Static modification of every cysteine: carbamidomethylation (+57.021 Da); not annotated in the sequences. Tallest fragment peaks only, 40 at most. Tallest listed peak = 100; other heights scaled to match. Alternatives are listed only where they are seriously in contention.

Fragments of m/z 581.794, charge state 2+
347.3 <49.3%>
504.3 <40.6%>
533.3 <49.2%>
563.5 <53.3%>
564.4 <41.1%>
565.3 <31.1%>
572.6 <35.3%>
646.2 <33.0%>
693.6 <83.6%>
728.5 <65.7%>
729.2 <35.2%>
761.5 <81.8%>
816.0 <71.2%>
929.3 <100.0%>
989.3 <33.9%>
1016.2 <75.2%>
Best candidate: (+42.01)-MDLDLWISK - 0.99
PTMs: acetylation on the N-terminus
Chemical formula: C53H83N11O16S
Intensity explained: 52%
Bond coverage: 7 of 8
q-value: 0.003
From protein: Serine/threonine-protein phosphatase (Os01g0691700, A0A0P0V6S6)
Protein's organism: Oryza sativa
Precursor neutral mass: 1161.573 Da
Peak assignments: y3 = 347.3 | y4 = 533.3 | prec-H2O++ = 572.6 | y5 = 646.2 | y6 = 761.5 | b7 = 929.3 | y8 = 989.3 | b8 = 1016.2

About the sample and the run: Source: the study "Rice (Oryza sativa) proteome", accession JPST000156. Taxon: Oryza sativa. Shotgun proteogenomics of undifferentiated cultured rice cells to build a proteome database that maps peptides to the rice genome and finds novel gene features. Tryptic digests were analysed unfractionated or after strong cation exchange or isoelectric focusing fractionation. Recorded for this sample: material: undifferentiated cultured cells; extract: tryptic digest. Digestion: trypsin. The mass spectrometer was LTQ Orbitrap. Fragment masses are of low resolution, good to about 0.5 m/z.